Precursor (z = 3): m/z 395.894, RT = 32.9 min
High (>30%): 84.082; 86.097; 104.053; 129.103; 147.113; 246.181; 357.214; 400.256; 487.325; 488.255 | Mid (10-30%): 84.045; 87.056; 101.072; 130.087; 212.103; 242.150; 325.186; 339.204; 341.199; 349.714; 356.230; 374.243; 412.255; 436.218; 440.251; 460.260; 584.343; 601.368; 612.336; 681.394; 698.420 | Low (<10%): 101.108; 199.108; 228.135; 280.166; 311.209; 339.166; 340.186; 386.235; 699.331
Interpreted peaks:
  147.11 y1
  246.18 y2
  374.24 y3
  487.33 y4
  601.37 y5
  698.42 y6
  349.71 y6(2+)
  357.21 b3
  488.26 b4
  129.10 y1-H2O
  130.09 y1-NH3
  356.23 y3-H2O
  584.34 y5-NH3
  681.39 y6-NH3
  341.20 y6-NH3(2+)
  339.20 b3-H2O
  340.19 b3-NH3
  101.11 a1
  460.26 a4
  212.10 internal PN
  228.14 internal NL
  242.15 internal LQ
  325.19 internal PNL
  84.05 immonium Q-NH3
  84.08 immonium K-NH3
  86.10 immonium L/I
  87.06 immonium N
  101.07 immonium Q
  104.05 immonium M
Match: KLDMPNLQVK (prob. 0.99)
Mods: none; Calculated mass: 1184.6587 Da; Bonds covered: 7 of 9; Source protein: Glutamate/aspartate ABC transporter substrate-binding protein (GPY51_11870, A0A6L9JJC4); Position in protein: 75-84; Organism: Photorhabdus laumondii

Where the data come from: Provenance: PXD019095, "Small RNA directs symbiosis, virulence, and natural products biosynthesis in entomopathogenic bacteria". This one is from Photorhabdus laumondii. Cleaved with trypsin. Data acquired on Q Exactive.